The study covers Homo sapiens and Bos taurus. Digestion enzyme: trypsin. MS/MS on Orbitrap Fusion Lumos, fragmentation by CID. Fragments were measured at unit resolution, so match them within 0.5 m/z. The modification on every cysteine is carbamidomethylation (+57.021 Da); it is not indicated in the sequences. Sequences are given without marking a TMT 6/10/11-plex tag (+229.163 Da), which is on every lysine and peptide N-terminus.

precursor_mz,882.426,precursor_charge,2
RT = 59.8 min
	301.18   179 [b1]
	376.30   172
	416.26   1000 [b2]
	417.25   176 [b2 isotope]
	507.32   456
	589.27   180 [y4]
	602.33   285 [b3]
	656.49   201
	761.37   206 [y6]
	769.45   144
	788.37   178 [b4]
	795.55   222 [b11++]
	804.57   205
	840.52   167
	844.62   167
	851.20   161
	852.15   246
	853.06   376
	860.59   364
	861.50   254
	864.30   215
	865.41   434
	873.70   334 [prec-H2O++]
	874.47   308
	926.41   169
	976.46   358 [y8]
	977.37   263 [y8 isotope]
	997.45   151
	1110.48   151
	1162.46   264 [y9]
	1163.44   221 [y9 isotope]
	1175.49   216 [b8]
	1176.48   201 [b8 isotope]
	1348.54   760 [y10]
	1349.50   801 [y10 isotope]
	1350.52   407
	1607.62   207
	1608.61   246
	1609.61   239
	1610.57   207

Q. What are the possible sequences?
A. ADWWTNTAHYNR, confident, 99%